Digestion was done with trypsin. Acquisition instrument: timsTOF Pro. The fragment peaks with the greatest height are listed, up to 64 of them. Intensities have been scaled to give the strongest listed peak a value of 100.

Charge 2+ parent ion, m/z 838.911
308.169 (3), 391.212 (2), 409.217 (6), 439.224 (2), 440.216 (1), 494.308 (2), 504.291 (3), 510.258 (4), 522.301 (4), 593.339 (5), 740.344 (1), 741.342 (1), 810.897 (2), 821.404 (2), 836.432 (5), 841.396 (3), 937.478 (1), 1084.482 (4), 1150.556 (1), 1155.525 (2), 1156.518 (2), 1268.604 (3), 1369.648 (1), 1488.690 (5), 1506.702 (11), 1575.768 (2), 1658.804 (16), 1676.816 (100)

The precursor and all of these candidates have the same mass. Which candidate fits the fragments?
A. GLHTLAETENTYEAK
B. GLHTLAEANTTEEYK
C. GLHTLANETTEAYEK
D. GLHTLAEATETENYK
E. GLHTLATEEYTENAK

C, i.e. GLHTLANETTEAYEK. Series b and y, matched ions: 10 for A, 10 for B, 15 for C, 9 for D and 9 for E.

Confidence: almost certain, 99%
Peaks accounted for:
308.169,b3
391.212,b4-H2O
409.217,b4
439.224,y3
494.308,a5
504.291,b5-H2O
510.258,y4
522.301,b5
593.339,b6
740.344,y6
836.432,b8
841.396,y7
937.478,b9
1084.482,y9
1150.556,b11-NH3
1155.525,y10
1268.604,y11
1369.648,y12
1488.690,y13-H2O
1506.702,y13
1676.816,parent